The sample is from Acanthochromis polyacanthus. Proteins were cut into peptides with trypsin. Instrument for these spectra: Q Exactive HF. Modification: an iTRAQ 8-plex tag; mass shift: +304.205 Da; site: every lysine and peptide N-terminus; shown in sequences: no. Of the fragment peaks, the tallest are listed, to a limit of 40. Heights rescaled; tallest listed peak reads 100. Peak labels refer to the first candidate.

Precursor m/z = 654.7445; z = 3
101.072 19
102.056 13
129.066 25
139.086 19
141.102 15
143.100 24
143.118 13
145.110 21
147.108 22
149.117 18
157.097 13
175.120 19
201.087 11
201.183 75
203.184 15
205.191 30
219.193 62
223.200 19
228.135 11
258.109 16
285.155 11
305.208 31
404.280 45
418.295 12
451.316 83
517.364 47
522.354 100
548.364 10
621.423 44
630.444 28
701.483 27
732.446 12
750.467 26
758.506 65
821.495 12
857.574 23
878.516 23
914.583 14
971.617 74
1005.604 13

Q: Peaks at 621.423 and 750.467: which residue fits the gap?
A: That is a gap of 129.044, so it matches glutamate (E) (residue mass 129.043).

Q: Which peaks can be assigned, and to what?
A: internal-AG-28 (101.072) | immonium E (102.056) | internal-AG (129.066) | internal-GV (157.097) | internal-AE (201.087) | internal-AGV (228.135) | internal-GAE (258.109) | internal-AGVG (285.155) | b1 (404.280) | y1 (451.316) | b2 (517.364) | y2 (522.354) | y3 (621.423) | b3 (630.444) | b4 (701.483) | y4 (750.467) | b5 (758.506) | y5 (821.495) | b6 (857.574) | y6 (878.516) | b8 (971.617)

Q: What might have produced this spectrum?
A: VLLAGVGGLGAEVAK - confident

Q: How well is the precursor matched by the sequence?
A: -0.9 ppm, based on a calculated m/z of 654.7451.

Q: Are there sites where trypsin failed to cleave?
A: None present.

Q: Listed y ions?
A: y1, y2, y3, y4, y5 and y6.

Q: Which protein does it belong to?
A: SUMO-activating enzyme subunit 1 (A0A3Q1GMN0), residues 40 to 54.